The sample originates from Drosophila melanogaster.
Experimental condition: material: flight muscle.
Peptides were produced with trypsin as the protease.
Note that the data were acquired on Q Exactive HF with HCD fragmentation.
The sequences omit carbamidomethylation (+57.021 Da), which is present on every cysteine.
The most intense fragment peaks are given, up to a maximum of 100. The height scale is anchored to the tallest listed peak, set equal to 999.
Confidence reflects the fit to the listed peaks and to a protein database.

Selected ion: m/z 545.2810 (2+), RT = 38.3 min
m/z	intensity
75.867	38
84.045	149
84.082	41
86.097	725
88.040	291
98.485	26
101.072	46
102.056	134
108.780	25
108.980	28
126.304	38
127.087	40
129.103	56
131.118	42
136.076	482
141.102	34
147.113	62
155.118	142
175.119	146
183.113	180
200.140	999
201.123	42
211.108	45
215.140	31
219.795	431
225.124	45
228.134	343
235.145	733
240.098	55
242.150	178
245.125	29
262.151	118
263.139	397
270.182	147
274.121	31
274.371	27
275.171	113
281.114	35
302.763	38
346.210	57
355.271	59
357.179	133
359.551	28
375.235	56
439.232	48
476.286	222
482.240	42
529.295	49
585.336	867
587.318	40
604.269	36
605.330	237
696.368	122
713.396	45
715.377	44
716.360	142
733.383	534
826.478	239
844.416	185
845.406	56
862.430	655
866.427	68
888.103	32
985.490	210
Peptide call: NLEQETLSR (99%)
Formula: C44H76N14O18
Monoisotopic mass: 1088.5462 Da
Error: +1.1 ppm
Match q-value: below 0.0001
Protein: Lamin Dm0 (Lam, P08928)
Protein positions: 205-213
Neutral mass: 1088.547 Da
Interpreted peaks: {"y_1": 175.119, "y_2": 262.151, "y_3": 375.235, "y_4": 476.286, "y_5": 605.330, "y_6": 733.383, "y_7": 862.430, "b_2": 228.134, "b_3": 357.179, "y_2-NH3": 245.125, "y_5-H2O": 587.318, "y_6-H2O": 715.377, "y_6-NH3": 716.360, "y_7-H2O": 844.416, "y_7-NH3": 845.406, "b_2-NH3": 211.108, "a_2": 200.140, "int. LS-H2O": 183.113, "int. LS": 201.123, "int. TL": 215.140, "imm. E-H2O": 84.045, "imm. L/I": 86.097, "imm. Q": 101.072, "imm. E": 102.056}
Probable second peptide in the scan: YVLQPAAAGAK (2+), giving y_1 147.113, b_2 263.139, y_3 275.171, y_4 346.210, y_7 585.336, y_8 713.396, y_9 826.478